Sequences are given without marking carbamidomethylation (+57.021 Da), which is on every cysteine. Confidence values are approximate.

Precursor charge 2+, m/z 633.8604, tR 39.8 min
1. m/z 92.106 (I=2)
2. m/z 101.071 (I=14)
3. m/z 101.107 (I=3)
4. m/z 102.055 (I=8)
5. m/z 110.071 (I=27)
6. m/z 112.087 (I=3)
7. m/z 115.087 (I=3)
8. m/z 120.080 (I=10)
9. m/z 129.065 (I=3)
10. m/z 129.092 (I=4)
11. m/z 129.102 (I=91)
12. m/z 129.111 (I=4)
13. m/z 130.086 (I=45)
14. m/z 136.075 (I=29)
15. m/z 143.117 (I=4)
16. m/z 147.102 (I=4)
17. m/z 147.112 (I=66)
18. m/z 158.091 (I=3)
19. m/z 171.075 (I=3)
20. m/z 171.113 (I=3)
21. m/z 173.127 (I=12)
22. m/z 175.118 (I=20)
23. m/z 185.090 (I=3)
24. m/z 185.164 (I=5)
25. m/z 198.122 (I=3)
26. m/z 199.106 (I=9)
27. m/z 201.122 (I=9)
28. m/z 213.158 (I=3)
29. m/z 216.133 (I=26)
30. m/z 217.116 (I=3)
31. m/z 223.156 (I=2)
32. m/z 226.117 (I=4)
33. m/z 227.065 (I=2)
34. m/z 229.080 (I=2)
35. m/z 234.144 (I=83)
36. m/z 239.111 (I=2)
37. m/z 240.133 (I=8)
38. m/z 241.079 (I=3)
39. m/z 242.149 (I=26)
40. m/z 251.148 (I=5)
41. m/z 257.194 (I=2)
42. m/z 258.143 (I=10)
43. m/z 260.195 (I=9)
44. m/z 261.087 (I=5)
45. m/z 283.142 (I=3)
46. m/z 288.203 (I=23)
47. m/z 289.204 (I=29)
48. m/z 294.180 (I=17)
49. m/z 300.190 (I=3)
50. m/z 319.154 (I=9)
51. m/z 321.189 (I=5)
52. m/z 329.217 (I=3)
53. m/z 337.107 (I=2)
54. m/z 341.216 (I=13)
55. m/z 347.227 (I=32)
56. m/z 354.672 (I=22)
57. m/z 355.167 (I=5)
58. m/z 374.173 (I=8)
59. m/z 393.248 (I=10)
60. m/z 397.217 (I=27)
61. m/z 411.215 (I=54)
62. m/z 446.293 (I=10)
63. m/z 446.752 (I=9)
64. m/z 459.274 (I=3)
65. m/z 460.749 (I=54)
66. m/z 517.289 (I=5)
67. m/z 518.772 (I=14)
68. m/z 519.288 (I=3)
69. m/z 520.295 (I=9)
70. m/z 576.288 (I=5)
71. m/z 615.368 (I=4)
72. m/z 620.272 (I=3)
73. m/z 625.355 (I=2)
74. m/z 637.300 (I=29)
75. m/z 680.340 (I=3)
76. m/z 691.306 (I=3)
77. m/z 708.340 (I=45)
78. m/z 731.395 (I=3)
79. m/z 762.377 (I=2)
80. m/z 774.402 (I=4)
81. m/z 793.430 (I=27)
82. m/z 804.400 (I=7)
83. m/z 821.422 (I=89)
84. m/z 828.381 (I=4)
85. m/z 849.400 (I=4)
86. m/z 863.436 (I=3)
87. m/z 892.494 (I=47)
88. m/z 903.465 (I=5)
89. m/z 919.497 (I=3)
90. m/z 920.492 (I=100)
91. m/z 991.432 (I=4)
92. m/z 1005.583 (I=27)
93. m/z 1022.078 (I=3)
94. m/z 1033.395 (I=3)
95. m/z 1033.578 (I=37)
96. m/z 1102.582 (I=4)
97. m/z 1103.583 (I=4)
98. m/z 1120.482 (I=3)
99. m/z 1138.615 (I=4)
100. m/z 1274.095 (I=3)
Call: HLRDDAIVLSK
Reliability: 0.99
Calculated monoisotopic mass: 1265.7092 Da | Precursor mass error: -2.3 ppm | Explained intensity: 70% | Bonds covered: 7 of 10 | Protein match: Dolichyl-diphosphooligosaccharide--protein glycosyltransferase subunit 2 (MEDL_56107, A0A8S3UP20) | Precursor neutral mass: 1265.706 Da
Matched peaks: 101.107 imm(K), 110.071 imm(H), 112.087 imm(R-17), 129.102 y1-18, 129.111 imm(R), 130.086 y1-17, 147.112 y1, 173.127 internal LS-28, 185.164 internal IV-28, 201.122 internal LS, 213.158 internal IV, 216.133 y2-18, 217.116 y2-17, 223.156 a2, 234.144 y2, 251.148 b2, 300.190 internal VLS, 319.154 b5^2, 329.217 y3-18, 347.227 y3, 354.672 b6^2, 411.215 b7^2, 446.293 y4, 460.749 b8^2, 517.289 b9^2, 620.272 b5-17, 637.300 b5, 680.340 a6, 691.306 b6-17, 708.340 b6, 793.430 a7, 804.400 b7-17, 821.422 b7, 892.494 a8, 903.465 b8-17, 920.492 b8, 1005.583 a9, 1033.578 b9, 1103.583 b10-17

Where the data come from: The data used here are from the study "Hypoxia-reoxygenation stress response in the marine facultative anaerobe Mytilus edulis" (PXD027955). The sample was taken from Mytilus edulis. Conditions of this sample: material: digestive gland mitochondria; extract: phosphoprotein enrichment; treatment: hypoxia-reoxygenation (10 min anoxia, 15 min reoxygenation). Digestion of the proteins employed trypsin. The data come from Q Exactive.